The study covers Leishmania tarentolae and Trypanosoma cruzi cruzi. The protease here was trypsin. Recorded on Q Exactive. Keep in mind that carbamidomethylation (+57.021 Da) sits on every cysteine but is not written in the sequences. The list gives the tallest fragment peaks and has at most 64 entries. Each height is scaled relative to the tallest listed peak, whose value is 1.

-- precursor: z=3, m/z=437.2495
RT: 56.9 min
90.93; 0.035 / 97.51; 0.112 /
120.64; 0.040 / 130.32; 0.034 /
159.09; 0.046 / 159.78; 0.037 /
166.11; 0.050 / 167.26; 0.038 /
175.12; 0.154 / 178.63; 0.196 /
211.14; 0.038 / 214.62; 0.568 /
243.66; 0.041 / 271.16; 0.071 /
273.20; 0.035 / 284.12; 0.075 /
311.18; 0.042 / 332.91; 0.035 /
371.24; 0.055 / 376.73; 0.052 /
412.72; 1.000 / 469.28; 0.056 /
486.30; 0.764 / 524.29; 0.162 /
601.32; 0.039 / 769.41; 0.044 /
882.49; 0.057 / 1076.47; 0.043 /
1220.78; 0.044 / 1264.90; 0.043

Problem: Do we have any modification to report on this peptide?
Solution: No modifications to list.

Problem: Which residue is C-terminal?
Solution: The residue is arginine (R).

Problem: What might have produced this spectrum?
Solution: RRDLPADPITR
Chance of being right: 0.99
Competing matches: -

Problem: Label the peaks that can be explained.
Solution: 175.12 -> y1; 486.30 -> y4; 243.66 -> y4^2; 769.41 -> y7; 214.62 -> b3^2; 271.16 -> b4^2; 412.72 -> b7^2; 371.24 -> y3-H2O; 469.28 -> y4-NH3; 524.29 -> b4-NH3; 311.18 -> b5-NH3^2; 211.14 -> LP internal; 284.12 -> PAD internal

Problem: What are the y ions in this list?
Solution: y1, y4 and y7.

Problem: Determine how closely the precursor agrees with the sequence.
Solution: By calculation the m/z is 437.2494, which means an error of +0.3 ppm.

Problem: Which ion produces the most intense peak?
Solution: That's b7^2 at m/z 412.72, in other words the first 7 residues (RRDLPAD), charge 2+.

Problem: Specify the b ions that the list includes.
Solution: b3, b4 and b7.